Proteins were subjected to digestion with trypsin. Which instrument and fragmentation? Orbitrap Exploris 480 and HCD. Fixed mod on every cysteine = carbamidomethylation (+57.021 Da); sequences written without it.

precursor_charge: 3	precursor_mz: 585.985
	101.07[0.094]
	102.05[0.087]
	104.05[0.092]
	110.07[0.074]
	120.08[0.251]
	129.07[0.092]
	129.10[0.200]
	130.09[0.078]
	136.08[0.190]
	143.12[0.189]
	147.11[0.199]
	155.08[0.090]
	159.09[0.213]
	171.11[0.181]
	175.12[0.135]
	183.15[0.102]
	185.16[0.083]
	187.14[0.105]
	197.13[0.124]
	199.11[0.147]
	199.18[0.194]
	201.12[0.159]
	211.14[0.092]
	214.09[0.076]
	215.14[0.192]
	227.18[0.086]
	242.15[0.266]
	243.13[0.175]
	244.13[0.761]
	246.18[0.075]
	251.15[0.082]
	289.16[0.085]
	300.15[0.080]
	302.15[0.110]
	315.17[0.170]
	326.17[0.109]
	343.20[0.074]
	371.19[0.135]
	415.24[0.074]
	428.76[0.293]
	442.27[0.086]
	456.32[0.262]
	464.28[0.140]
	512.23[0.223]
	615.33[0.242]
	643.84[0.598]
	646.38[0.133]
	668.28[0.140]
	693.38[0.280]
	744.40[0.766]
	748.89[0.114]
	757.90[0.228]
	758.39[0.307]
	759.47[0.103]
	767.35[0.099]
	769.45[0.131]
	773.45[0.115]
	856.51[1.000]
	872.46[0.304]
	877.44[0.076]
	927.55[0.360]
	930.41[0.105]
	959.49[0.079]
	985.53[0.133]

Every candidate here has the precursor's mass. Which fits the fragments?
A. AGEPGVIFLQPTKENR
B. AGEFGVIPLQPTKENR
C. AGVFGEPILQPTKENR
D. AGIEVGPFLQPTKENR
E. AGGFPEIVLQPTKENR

Best fit: D
A count of matched b and y ions gives 6 for A, 6 for B, 6 for C, 12 for D and 6 for E.

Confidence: confident
Interpreted peaks:
ion	m/z
y6	744.40
y11++	643.84
y7	872.46
y12++	693.38
b3	242.15
immonium F	120.08
y10++	615.33
y13++	757.90
y1	175.12
b4	371.19
y8	985.53
y13-H2O++	748.89
GPF internal	302.15
a2	101.07
b2	129.07
immonium E	102.05
y2	289.16
GIE internal	300.15
a4	343.20
GPFL internal	415.24
Looks chimeric with: SGVAPISLVAEK [z=2] - y1 147.11, b3 244.13, b4 315.17, y8 856.51, y9 927.55